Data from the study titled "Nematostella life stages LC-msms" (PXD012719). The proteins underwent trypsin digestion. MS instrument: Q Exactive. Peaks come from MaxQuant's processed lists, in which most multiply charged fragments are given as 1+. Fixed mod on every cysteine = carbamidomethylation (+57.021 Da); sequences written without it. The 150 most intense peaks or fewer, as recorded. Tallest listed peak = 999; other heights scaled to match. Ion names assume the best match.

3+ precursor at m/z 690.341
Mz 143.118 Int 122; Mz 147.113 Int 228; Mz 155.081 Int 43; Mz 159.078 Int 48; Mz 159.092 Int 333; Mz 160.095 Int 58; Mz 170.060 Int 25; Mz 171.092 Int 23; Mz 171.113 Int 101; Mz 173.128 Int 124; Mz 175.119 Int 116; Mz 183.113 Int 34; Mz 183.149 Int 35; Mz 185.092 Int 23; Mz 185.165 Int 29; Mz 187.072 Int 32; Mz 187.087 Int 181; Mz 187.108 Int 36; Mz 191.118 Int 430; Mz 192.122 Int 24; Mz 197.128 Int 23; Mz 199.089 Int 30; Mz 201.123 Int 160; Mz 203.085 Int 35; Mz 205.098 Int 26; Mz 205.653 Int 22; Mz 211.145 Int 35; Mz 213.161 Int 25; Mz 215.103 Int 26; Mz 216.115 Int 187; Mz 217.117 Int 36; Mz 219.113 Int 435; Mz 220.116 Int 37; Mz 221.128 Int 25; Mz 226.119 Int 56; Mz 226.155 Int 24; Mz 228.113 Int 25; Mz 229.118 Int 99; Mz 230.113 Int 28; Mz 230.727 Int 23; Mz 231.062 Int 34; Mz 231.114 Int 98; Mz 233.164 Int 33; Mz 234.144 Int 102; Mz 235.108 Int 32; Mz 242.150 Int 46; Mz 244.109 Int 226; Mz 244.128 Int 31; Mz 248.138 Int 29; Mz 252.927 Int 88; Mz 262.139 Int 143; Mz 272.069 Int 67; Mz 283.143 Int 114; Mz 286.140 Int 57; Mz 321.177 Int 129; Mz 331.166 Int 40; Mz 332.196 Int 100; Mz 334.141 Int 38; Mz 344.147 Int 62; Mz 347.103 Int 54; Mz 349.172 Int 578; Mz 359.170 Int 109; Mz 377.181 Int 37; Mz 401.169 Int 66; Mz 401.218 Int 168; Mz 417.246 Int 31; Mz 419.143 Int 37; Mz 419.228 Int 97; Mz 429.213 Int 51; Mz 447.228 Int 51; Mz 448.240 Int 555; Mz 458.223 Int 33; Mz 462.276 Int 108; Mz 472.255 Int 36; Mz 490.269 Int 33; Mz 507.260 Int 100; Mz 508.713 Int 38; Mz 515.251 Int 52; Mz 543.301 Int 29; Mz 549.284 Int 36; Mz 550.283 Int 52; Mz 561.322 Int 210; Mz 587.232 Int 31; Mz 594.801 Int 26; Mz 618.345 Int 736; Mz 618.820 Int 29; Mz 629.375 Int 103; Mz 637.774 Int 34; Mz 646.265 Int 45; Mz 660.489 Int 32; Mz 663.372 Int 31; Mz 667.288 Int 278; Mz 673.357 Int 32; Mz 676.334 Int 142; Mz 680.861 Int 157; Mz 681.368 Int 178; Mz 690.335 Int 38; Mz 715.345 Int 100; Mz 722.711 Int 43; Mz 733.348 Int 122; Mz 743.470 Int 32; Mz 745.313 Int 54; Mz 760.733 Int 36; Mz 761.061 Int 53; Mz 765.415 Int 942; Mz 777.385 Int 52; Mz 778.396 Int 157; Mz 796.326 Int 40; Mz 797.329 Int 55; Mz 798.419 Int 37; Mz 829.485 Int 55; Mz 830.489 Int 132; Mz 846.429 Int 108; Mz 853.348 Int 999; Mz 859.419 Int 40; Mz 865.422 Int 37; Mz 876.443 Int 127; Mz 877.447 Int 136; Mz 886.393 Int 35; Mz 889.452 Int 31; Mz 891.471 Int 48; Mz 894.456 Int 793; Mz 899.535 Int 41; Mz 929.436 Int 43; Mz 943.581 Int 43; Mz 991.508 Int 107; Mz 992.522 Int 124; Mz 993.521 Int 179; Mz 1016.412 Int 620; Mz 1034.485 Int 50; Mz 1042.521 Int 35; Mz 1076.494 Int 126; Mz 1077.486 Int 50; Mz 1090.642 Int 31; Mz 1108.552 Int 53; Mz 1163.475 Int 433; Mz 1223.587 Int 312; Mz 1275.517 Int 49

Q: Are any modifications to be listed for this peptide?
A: None.

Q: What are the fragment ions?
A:
* 765.42 = y_7
* 894.46 = y_8
* 618.35 = y_6
* 349.17 = y_3
* 448.24 = y_4
* 219.11 = b_2
* 191.12 = a_2
* 1223.59 = y_11
* 147.11 = y_1
* 561.32 = y_5
* 993.52 = y_9
* 401.22 = b_4-18
* 201.12 = int. LS
* 262.14 = y_2
* 676.33 = b_7
* 877.45 = y_8-18 isotope
* 876.44 = y_8-18
* 1076.49 = b_11
* 173.13 = int. LS-28
* 733.35 = b_8
* 143.12 = int. GI-28
* 846.43 = b_9
* 171.11 = int. GI
* 332.20 = b_3
* 715.35 = b_8-18
* 229.12 = int. ID
* 419.23 = b_4
* 401.17 = int. DGID
* 344.15 = int. IDD
* 286.14 = int. DGI
* 1108.55 = y_10
* 159.08 = int. SA
* 331.17 = y_3-18
* 334.14 = int. EFG
* 220.12 = b_2 isotope
* 472.26 = b_5-18
* 187.11 = int. VS
* 183.11 = int. LS-18
* 231.06 = int. DD
* 490.27 = b_5
* 187.07 = int. AD
* 244.13 = y_2-18
* 417.25 = int. FGIV
* 185.17 = int. IV-28
* 543.30 = b_6-18
* 230.11 = int. SAA
* 205.10 = int. FG
* 215.10 = int. DV
* 213.16 = int. IV
* 192.12 = a_2 isotope

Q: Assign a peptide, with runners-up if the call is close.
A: AFLSAADGIDDVEFGIVSDK [99%]

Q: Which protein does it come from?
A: Protein disulfide-isomerase (NEMVEDRAFT_v1g118540, A7SHH5), residues 167 to 186.

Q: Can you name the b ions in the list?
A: b2, b3, b4, b5, b7, b8, b9 and b11.